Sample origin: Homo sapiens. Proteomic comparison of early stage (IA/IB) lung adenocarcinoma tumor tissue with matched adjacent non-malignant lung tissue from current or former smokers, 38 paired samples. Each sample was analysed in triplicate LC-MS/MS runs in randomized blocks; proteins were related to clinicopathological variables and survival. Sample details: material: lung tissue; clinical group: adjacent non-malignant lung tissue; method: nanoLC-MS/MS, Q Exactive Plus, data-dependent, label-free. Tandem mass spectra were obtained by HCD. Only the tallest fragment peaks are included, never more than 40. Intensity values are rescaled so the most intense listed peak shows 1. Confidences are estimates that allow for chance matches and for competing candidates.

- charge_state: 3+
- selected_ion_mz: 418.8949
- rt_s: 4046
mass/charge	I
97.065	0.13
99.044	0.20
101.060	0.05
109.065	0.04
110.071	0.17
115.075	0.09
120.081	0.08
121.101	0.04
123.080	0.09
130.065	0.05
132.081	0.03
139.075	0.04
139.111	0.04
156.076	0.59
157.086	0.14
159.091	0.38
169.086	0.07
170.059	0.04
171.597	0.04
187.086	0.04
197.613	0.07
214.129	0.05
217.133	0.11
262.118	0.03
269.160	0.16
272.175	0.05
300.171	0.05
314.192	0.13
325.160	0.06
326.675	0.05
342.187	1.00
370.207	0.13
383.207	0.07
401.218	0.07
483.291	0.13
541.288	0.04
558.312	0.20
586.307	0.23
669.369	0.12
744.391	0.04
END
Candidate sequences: {"RGQPFWLTLH": "confident, 99%"}
Modifications: none
Chemical formula: C60H87N17O13
Theoretical neutral mass: 1253.6669 Da
Precursor error: -3.2 ppm
From protein: Protein-glutamine gamma-glutamyltransferase 2 (TGM2, P21980)
Location: 35-44
Observed mass: 1253.663 Da
Residues whose order the peaks leave open: R1-G2, P4-F5
Annotated peaks: y1 (156.076), y2 (269.160), y3 (370.207), y4 (483.291), y5 (669.369), b2 (214.129), b3 (342.187), b3++ (171.597), b5 (586.307), b3-NH3 (325.160), a3 (314.192), a5 (558.312), int. WL-CO (272.175), int. WL (300.171), int. WLT-H2O (383.207), int. WLT (401.218), immonium H (110.071), immonium F (120.081), immonium W (159.091)